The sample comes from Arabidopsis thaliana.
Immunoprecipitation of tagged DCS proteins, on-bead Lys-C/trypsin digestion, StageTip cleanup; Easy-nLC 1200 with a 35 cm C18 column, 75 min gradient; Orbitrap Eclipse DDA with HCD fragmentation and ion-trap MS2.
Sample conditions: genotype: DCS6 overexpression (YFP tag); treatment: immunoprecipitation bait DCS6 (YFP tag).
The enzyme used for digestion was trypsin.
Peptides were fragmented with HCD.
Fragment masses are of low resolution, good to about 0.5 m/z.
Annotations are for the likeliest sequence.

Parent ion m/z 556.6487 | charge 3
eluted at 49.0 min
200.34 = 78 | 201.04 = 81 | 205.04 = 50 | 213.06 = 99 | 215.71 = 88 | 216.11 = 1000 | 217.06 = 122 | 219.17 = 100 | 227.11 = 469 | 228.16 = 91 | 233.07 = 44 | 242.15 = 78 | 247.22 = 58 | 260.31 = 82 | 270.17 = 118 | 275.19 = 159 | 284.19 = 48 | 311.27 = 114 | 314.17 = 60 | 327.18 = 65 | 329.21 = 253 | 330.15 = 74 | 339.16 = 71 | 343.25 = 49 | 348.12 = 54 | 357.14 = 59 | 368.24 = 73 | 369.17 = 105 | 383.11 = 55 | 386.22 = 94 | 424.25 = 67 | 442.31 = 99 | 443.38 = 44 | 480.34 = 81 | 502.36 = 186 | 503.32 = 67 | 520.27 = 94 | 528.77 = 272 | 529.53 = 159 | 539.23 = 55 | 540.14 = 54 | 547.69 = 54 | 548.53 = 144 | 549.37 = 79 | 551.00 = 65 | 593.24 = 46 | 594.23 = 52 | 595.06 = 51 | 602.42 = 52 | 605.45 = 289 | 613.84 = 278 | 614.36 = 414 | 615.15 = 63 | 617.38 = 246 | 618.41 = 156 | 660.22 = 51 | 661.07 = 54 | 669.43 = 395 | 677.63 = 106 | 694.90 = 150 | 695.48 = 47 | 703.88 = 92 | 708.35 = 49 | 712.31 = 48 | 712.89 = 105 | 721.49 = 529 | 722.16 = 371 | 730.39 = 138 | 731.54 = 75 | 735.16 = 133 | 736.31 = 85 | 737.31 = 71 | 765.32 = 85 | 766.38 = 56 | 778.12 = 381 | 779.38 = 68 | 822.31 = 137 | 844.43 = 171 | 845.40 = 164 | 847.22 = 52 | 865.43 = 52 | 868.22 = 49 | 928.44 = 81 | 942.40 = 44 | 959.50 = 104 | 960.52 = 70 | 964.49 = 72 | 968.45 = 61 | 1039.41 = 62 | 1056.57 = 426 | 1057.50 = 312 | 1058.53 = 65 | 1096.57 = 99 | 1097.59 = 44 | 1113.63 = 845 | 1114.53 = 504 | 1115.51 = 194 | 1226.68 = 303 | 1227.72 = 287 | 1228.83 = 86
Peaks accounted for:
  1113.63 y10
  721.49 y13++
  1114.53 y10 isotope
  227.11 b2
  1056.57 y9
  778.12 y14++
  1057.50 y9 isotope
  1226.68 y11
  1227.72 y11 isotope
  613.84 y11++
  528.77 y9++
  617.38 y5
  502.36 y4
  844.43 y7
  275.19 y2
  730.39 y6
  959.50 y8
  442.31 b4
  1096.57 y10-NH3
  480.34 y8++
  731.54 y6 isotope
  960.52 y8 isotope
  424.25 b4-H2O
  503.32 y4 isotope
  314.17 b3
  1097.59 y10-NH3 isotope
Peptide candidates: {"IISQLGPDNLDNLKK": "confident"}
Mods: none
Calculated mass: 1666.9254 Da
Precursor mass error: -0.7 ppm
Matched intensity: 43%
Cleavages seen: 12 of 14